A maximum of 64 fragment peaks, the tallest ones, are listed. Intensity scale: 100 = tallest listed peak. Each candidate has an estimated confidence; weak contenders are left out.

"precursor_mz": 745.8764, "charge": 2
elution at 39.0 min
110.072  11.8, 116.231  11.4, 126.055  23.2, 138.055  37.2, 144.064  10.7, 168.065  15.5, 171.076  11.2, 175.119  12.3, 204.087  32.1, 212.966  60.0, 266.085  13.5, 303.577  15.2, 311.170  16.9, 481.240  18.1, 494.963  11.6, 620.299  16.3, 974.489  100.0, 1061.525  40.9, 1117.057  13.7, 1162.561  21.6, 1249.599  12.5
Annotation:
| m/z | ion |
|---|---|
| 175.119 | y1 |
| 311.170 | b4-18 |
| 620.299 | y6 |
| 974.489 | y10 |
| 1061.525 | y11 |
| 1162.561 | y12 |
| 1249.599 | y13 |
Best match: AGLSTSPSAVASASER
Posterior probability: 0.90
Modified residues: none | Elemental formula: C60H103N19O25 | Monoisotopic mass: 1489.7372 Da | Precursor mass error: +0.7 ppm | Matched intensity: 44% | Backbone bonds with an ion: 6 of 15 | Taxon: Bos taurus | Order not shown by the fragments: A1-L3, P7-V10, A11-E15

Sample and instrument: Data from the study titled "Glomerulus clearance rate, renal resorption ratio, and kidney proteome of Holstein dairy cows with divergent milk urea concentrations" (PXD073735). organism=Bos taurus. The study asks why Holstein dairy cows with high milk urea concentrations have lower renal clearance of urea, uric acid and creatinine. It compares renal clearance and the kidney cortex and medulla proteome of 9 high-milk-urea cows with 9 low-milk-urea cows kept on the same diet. Recorded for this sample: strain: German Holstein; material: kidney cortex and medulla; medium: total mixed ration, 15% crude protein. Proteolysis: trypsin. The instrument in this experiment was Q Exactive HF.